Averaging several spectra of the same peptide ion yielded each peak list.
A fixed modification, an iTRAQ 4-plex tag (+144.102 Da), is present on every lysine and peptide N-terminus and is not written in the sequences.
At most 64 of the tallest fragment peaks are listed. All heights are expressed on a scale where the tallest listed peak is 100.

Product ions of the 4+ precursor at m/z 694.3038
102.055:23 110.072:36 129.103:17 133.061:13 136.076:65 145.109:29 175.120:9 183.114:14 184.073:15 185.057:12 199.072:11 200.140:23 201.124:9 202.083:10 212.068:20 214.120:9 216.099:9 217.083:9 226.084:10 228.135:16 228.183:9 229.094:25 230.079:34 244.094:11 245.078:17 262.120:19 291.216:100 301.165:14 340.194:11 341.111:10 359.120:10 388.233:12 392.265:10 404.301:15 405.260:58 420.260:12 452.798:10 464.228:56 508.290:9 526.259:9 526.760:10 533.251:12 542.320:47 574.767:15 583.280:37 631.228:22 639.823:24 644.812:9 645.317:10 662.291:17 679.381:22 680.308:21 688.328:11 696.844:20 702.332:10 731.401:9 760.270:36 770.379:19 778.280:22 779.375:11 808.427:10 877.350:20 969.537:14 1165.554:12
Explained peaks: y1+ at 291.216, y2+ at 405.260, y3+ at 542.320, y4+ at 679.381, y4++ at 340.194, y5+ at 808.427, y7++ at 526.259, y8+ at 1165.554, y8++ at 583.280, y9++ at 639.823, y10++ at 696.844, y11++ at 770.379, b5+ at 778.280, b6+ at 877.350, y2-NH3+ at 388.233, y8-NH3++ at 574.767, y10-NH3++ at 688.328, b2-H3PO4+ at 301.165, b3-H3PO4+ at 464.228, b4-H2O+ at 631.228, b5-H3PO4+ at 680.308, b5-H2O+ at 760.270, b6-H3PO4+ at 779.375, internal SE-H2O at 199.072, internal NI-CO at 200.140, internal ND-CO at 202.083, internal VN at 214.120, internal NE-CO at 216.099, internal SE at 217.083, internal NE-H2O at 226.084, internal NI at 228.135, internal NN at 229.094, internal ND at 230.079, internal NE at 244.094, internal DE at 245.078, internal FN at 262.120, internal NDE-H2O at 341.111, internal NDE at 359.120, immonium E at 102.055, immonium H at 110.072, immonium Y at 136.076, intact tag at 145.109, y7++ iso1 at 526.760
Peptide call: SS[Phospho]YSEVNDEFNINNEEHHNK
Est. probability: 75%
Next best: S[Phospho]SYSEVNDEFNINNEEHHNK, probability 25%
These differ only in where the modification sits.

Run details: Sample organism: Plasmodium falciparum. Fragment ions were generated by HCD.